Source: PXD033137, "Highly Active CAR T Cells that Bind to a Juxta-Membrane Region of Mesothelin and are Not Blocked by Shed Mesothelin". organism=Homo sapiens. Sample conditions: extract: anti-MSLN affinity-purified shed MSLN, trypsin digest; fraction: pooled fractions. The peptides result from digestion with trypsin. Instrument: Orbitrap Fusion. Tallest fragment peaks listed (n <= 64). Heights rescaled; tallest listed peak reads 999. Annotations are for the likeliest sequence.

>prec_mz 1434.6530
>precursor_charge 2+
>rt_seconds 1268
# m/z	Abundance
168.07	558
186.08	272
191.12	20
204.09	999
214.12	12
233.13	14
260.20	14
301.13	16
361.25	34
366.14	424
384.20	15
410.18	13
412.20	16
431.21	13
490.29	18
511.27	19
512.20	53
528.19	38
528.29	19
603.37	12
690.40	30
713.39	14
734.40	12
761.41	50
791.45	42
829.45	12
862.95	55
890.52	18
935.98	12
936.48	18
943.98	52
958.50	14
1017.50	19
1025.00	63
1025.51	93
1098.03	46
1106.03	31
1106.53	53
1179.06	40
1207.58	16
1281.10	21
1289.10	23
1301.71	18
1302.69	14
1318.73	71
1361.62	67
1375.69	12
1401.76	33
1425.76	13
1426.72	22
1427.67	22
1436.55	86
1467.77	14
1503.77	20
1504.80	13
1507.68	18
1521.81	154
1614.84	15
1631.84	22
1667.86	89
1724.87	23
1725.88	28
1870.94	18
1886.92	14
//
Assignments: oxonium HexNAc (204.09), oxonium HexNAc-2H2O (168.07), oxonium HexHexNAc (366.14), oxonium HexNAc-H2O (186.08), Y1+ (1521.81), Y4++ M+1 (1025.51), Y1+Fuc+ (1667.86), Y0+ (1318.73), Y4++ (1025.00), Y2++ (862.95), Y5++ M+1 (1106.53), oxonium HexHexNAcFuc (512.20), Y3++ (943.98), Y1++ (761.41), y7+ (791.45), oxonium Hex2HexNAc (528.19), y3+ (361.25), Y5++ (1106.03), y6+ (690.40), Y2+ M+1 (1725.88), Y2+ (1724.87), b4-NH3+ (511.27), b4+ (528.29), Y2+Fuc++ M+1 (936.48), y4+ (490.29), Y2+Fuc+ (1870.94), y8+ (890.52), b3-NH3+ (412.20), internal-WN (301.13), y2+ (260.20), Y3+ (1886.92), b8+ (958.50), internal-TSLE (431.21), internal-NV (214.12), b7+ (829.45), y5+ (603.37), Y2+Fuc++ (935.98)
Best match: KWNVTSLETLK plus an N-glycan near 1550 Da; its composition is open
Conf.: probable
Close rivals: none